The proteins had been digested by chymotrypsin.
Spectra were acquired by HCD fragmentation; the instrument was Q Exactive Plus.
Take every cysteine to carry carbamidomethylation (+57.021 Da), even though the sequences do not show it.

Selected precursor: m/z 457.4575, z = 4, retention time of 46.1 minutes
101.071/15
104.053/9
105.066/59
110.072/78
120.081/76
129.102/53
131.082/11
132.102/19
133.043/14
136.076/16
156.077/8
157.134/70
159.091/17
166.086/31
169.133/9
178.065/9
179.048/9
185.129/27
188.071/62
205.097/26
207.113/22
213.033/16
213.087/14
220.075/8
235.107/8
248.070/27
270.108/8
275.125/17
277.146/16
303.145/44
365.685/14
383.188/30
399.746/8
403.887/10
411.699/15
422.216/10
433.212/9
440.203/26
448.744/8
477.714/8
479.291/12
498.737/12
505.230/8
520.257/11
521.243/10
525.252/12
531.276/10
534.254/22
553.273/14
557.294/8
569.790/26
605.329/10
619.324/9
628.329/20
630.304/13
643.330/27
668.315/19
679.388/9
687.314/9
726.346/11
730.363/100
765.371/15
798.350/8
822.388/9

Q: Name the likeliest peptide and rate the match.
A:
1) SCQGPRMSTGPDIHHF (very strong)

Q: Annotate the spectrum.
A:
immonium H 110.072
immonium F 120.081
y2 303.145
y1 166.086
y6++ 383.188
b2 248.070
y3 440.203
y5 668.315
y4++ 277.146
immonium Q 101.071
y7++ 411.699
y6 765.371
immonium C(cam) 133.043
internal PRMSTG 630.304
y13++ 726.346
y7 822.388
immonium M 104.053
y11+++ 433.212
a2 220.075
internal GPD 270.108

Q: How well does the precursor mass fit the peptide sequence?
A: Calculation gives m/z 457.4570, hence an error of +1.1 ppm.

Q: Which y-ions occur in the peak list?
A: y1, y2, y3, y4, y5, y6, y7, y11 and y13.